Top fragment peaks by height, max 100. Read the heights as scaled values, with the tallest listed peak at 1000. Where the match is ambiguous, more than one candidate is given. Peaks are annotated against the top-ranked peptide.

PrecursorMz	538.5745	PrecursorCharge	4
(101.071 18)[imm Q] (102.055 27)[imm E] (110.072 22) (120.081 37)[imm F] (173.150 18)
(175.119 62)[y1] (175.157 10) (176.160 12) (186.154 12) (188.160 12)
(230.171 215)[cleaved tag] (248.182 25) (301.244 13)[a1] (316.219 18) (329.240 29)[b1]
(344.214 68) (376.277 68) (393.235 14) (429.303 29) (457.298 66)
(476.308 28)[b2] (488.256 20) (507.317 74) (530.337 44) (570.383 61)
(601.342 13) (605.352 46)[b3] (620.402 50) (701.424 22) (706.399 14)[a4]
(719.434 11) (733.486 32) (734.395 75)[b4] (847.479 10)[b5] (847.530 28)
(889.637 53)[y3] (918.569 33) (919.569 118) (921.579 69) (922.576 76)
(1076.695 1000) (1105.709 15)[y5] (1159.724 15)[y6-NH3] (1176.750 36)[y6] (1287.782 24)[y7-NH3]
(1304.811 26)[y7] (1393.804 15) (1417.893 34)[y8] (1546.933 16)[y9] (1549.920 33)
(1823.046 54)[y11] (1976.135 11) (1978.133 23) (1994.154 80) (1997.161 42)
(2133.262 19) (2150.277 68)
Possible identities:
  (tmt)-VFEELQATDK(tmt)K(tmt)R | 0.99
Mods: a TMT 6/10/11-plex tag on the N-terminus, a TMT 6/10/11-plex tag on K10 and a TMT 6/10/11-plex tag on K11
Mass error: +1.0 ppm
Bond coverage: 9 of 11
Protein: Nuclear pore complex protein Nup107 (NUP107, P57740)
Residues: 492-503
Residues the ladder does not order: T8-D9

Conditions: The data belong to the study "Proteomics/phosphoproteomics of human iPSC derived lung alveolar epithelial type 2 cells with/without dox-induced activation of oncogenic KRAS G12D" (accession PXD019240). Derived from Homo sapiens. Sample conditions: strain: iPSC line with NKX2-1 GFP and SFTPC tdTomato reporters; material: iPSC-derived alveolar epithelial type 2 cells; genotype: doxycycline-inducible KRAS G12D in AAVS1; extract: whole proteome; tmt mix: doxycycline vs vehicle. Protein cleavage by trypsin. Acquired on Q Exactive HF-X. The software merged each recognised isotope cluster into one peak at charge 1.